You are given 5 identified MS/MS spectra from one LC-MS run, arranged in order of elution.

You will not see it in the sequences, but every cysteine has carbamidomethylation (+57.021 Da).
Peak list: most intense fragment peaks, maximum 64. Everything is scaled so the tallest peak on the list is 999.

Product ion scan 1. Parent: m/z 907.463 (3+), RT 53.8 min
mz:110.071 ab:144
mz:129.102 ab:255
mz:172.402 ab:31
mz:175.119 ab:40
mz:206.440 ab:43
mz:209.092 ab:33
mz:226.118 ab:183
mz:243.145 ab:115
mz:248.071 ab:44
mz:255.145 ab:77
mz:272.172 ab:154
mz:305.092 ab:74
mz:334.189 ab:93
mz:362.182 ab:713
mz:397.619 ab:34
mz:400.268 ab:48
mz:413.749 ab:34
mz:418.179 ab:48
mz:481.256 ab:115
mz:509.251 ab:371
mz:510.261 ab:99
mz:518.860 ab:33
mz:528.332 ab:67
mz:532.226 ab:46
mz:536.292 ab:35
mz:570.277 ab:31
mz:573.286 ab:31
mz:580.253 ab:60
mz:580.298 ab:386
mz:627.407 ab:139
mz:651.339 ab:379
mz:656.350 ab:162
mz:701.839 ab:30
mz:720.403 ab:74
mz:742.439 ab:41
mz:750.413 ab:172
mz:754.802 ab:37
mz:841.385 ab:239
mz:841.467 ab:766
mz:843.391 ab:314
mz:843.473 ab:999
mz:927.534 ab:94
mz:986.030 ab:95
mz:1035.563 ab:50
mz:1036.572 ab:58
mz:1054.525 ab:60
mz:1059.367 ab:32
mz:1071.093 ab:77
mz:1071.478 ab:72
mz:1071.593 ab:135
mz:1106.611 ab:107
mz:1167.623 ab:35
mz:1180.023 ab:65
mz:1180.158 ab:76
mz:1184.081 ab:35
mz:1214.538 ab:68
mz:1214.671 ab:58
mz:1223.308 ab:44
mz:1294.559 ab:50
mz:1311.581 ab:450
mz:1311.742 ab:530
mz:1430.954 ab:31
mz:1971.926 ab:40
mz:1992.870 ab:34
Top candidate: [Gln->pyro-Glu]-QIHFAAVSCGLNKPGTENADVQKPR, 0.90
Chemical formula: C117H186N36O37S; Protein: Inactive phospholipase C-like protein 2 (PLCL2, Q9UPR0); Protein's organism: Homo sapiens; Residues whose order the peaks leave open: Q1-H3, A5-Q22
Labelled peaks:
175.119	y1
272.172	y2
400.268	y3
362.182	b3
509.251	b4
255.145	y2-17
334.189	a3
481.256	a4
305.092	int SCG
110.071	immonium H

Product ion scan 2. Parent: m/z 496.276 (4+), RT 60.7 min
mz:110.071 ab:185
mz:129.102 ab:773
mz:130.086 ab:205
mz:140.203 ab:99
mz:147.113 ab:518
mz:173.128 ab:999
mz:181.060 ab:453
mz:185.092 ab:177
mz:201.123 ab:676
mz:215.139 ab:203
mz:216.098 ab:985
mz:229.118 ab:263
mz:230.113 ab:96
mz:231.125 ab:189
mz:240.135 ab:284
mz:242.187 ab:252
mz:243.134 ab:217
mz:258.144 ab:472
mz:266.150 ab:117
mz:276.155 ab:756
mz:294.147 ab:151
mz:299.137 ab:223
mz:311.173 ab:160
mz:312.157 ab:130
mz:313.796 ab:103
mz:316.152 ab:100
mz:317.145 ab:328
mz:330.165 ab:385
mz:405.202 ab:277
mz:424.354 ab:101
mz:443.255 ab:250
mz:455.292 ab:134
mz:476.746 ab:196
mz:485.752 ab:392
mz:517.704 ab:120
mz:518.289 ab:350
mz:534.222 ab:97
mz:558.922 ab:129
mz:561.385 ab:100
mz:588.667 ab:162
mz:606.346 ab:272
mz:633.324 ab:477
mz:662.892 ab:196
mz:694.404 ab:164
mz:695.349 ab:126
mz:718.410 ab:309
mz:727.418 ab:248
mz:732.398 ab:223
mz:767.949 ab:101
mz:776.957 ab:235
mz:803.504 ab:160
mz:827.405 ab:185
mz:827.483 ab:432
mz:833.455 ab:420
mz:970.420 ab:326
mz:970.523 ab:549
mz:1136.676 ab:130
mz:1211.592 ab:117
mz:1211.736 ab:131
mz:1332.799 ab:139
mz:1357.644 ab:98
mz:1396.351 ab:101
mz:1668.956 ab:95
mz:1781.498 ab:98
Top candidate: ISQTVEILKHTVDIEEK, 0.90
Chemical formula: C87H148N22O30; Protein: Septin-5 (SEPTIN5, Q99719); Protein's organism: Homo sapiens; Residues whose order the peaks leave open: I1-S2, Q3-V5, L8-K9, H10-T11
Labelled peaks:
147.113	y1
276.155	y2
405.202	y3
518.289	y4
633.324	y5
732.398	y6
485.752	y8(2+)
606.346	y10(2+)
662.892	y11(2+)
727.418	y12(2+)
201.123	b2
129.102	y1-18
130.086	y1-17
258.144	y2-18
476.746	y8-18(2+)
718.410	y12-18(2+)
767.949	y13-18(2+)
311.173	b3-18
312.157	b3-17
173.128	a2
316.152	int TVD
443.255	int TVEI
455.292	int VEIL
110.071	immonium H

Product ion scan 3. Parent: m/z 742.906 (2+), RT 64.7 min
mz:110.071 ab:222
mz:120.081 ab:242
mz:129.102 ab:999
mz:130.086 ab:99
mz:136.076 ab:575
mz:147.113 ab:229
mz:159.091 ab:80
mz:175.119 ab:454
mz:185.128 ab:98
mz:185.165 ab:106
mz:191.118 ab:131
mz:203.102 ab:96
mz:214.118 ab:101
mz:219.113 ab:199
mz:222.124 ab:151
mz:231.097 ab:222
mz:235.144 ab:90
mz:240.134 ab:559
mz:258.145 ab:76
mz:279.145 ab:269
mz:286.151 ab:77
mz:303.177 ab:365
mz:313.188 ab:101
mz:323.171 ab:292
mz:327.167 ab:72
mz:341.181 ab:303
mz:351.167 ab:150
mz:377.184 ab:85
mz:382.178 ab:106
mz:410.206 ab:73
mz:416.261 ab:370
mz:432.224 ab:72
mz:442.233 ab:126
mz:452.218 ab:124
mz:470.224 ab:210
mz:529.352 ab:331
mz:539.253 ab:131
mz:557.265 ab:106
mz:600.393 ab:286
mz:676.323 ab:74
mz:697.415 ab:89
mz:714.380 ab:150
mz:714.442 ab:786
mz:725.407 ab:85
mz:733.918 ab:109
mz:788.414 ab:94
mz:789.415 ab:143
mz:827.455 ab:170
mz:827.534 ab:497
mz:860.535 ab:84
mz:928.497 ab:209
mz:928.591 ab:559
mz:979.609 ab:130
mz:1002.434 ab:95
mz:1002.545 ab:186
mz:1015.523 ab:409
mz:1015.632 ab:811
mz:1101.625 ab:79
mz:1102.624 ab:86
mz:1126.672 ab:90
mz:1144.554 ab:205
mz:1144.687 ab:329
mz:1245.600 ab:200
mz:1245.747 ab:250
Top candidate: [Gln->pyro-Glu]-QKTESTLNALLQR, 0.99
Chemical formula: C63H109N19O22; Protein: Neuronal pentraxin-2 (NPTX2, P47972); Protein's organism: Homo sapiens; Residues whose order the peaks leave open: Q1-K2, S5-L10
Labelled peaks:
175.119	y1
303.177	y2
416.261	y3
240.134	b2
341.181	b3
470.224	b4
286.151	y2-17
222.124	b2-18
323.171	b3-18
452.218	b4-18
313.188	a3

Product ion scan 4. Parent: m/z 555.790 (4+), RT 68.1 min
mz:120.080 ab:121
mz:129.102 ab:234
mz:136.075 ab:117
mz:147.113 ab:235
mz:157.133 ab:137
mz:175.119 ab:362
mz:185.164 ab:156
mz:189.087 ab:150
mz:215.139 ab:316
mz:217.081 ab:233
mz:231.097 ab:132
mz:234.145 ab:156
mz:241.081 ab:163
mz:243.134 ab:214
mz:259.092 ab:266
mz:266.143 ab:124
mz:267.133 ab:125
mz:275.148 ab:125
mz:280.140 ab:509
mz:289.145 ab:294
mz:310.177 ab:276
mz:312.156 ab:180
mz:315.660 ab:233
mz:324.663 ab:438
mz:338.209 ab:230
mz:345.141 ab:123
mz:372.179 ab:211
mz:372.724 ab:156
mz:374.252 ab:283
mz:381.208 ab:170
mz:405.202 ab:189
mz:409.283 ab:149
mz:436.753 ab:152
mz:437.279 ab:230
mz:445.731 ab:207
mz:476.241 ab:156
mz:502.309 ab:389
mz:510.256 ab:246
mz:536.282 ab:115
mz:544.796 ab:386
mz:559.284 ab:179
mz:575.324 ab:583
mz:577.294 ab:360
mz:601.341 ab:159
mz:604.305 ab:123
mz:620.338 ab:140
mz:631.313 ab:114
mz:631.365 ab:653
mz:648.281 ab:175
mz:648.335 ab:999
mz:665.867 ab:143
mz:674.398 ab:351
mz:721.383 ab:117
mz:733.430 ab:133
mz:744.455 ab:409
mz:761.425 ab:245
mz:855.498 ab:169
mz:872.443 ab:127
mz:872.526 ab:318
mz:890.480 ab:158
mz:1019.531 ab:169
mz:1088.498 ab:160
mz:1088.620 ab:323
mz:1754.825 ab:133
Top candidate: [Gln->pyro-Glu]-QRHATALEELSEQLEQAKR, 0.99
Chemical formula: C93H154N30O33; Protein: Myosin-10 (MYH10, P35580); Protein's organism: Homo sapiens; Residues whose order the peaks leave open: Q1-H3, S11-E12, A17-K18
Labelled peaks:
175.119	y1
374.252	y3
502.309	y4
631.365	y5
372.724	y6(2+)
436.753	y7(2+)
544.796	y9(2+)
601.341	y10(2+)
665.867	y11(2+)
405.202	b3
476.241	b4
577.294	b5
289.145	b5(2+)
648.335	b6
324.663	b6(2+)
381.208	b7(2+)
445.731	b8(2+)
510.256	b9(2+)
536.282	y9-17(2+)
721.383	y12-18(2+)
559.284	b5-18
280.140	b5-18(2+)
315.660	b6-18(2+)
872.443	b8-18
345.141	int SEQ
372.179	int LEE

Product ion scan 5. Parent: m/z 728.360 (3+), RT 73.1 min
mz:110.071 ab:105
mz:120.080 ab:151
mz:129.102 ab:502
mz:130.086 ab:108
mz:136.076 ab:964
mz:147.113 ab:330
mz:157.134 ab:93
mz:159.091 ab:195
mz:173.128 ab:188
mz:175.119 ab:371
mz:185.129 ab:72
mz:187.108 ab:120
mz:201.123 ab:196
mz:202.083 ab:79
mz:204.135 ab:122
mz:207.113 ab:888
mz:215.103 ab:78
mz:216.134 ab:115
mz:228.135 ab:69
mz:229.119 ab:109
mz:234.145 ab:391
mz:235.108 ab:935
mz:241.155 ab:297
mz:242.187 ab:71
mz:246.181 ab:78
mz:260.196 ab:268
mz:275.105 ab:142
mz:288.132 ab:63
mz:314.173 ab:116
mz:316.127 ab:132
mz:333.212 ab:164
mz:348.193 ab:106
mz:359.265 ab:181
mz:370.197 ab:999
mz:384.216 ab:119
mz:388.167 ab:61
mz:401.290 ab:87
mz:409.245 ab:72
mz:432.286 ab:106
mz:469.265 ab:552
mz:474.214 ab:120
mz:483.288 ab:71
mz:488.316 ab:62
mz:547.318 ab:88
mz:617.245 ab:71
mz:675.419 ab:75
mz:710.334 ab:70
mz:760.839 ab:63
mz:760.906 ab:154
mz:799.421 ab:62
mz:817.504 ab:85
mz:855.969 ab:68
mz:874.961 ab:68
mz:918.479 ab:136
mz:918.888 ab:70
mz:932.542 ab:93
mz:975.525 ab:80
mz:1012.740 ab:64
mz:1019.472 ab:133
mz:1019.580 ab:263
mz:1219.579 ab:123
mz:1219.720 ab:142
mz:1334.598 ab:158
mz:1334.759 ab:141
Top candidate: YALSGGNWDSISDAAKDVVSK, 0.90
Chemical formula: C95H147N25O34; Protein: Ribosomal protein S6 kinase alpha-2 (RPS6KA2, Q15349); Protein's organism: Homo sapiens; Residues whose order the peaks leave open: Y1-A2, S4-D13, A14-K16
Labelled peaks:
147.113	y1
234.145	y2
333.212	y3
432.286	y4
547.318	y5
409.245	y8(2+)
235.108	b2
348.193	b3
129.102	y1-18
130.086	y1-17
216.134	y2-18
207.113	a2
202.083	int SGG
314.173	int DVV
316.127	int SGGN
136.076	immonium Y
159.091	immonium W

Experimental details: Sample species: Homo sapiens. Recorded for this sample: clinical group: histologically normal; time: adult; material: frontal cortex; extract: basic reversed-phase peptide fractionation; method: basic reversed-phase fractionation, LTQ Orbitrap Elite; fraction: 13. The proteins were cleaved with trypsin. Note that fragmentation was by HCD.